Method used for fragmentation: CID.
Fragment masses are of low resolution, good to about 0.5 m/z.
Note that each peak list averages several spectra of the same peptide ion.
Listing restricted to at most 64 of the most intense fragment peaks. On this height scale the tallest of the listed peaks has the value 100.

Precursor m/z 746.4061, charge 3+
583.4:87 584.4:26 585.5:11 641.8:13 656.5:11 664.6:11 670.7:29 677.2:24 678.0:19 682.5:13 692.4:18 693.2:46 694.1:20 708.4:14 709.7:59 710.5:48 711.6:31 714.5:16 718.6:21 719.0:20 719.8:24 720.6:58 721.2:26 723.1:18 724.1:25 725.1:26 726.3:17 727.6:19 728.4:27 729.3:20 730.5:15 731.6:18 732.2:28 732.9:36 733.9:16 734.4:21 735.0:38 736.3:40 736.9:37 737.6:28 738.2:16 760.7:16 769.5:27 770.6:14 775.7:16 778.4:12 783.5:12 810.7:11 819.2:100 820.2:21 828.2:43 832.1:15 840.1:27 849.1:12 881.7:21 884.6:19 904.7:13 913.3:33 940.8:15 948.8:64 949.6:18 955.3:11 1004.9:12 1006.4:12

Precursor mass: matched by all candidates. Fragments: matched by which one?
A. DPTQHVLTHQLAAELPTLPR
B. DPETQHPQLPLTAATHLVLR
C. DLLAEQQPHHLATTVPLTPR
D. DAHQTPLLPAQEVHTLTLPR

Option C, DLLAEQQPHHLATTVPLTPR. Tally of matched b and y ions: 4 for A, 4 for B, 16 for C and 3 for D.

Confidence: 99%
What each peak is: 583.4 is y5, 584.4 is y5 isotope, 641.8 is b11 2+, 682.5 is y6, 720.6 is y13 2+, 778.4 is b14 2+, 783.5 is y7, 828.2 is b15 2+, 884.6 is y8, 913.3 is y16 2+, 948.8 is y17 2+